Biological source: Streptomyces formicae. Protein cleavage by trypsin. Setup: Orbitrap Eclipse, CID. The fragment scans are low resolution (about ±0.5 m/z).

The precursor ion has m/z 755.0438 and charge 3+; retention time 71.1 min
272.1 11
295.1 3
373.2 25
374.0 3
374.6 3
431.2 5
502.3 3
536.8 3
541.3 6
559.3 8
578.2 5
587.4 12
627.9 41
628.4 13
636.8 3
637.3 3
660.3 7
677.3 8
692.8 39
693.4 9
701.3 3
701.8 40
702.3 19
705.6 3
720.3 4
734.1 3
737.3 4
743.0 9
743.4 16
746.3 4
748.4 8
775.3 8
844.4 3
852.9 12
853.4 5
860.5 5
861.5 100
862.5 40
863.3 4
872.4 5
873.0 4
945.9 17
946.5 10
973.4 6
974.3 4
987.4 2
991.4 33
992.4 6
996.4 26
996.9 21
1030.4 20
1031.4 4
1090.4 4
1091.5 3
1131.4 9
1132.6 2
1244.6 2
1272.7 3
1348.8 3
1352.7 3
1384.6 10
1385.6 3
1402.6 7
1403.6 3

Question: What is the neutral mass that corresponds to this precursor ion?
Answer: (m/z − 1.00728) × 3 = 2262.110 Da.

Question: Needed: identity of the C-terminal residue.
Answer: Arginine [R].

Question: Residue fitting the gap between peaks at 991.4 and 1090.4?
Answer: Subtraction gives 99.0, which matches the residue mass of valine (V) (99.1).

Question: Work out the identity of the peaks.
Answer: 272.1 = y2 +PR, 373.2 = y3 +T, 502.3 = y4 +E, 559.3 = y5 +G, 660.3 = y6 +T, 775.3 = y7 +D, 991.4 = y9 +ES, 1090.4 = y10 +V, 1402.6 = y14, 702.3 = y14²⁺, 677.3 = b3 +[TMTpro]-EGW, 748.4 = b4 +A, 861.5 = b5 +L, 1272.7 = b10, 636.8 = b10²⁺, 701.3 = b11²⁺ +E, 852.9 = b14²⁺ +SDT, 945.9 = b16²⁺ +GE, 996.4 = b17²⁺ +T, 541.3 = y5-H2O, 973.4 = y9-H2O, 1384.6 = y14-H2O, 627.9 = b10-H2O²⁺, 872.4 = b15-H2O²⁺, 587.4 = b9²⁺ or y11-H2O²⁺, 692.8 = y14-H2O²⁺ or b11-H2O²⁺, 974.3 = y9-H2O iso1, 992.4 = y9 iso1, 1091.5 = y10 iso1, 1403.6 = y14 iso1

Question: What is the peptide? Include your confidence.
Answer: [TMTpro]-EGWALPGGTVESDTGETPR
Conf.: very high
Lower-ranked matches: none close

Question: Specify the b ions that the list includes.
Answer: b3, b4, b5, b10, b11, b14, b16 and b17.

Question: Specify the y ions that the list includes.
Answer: y2, y3, y4, y5, y6, y7, y9, y10 and y14.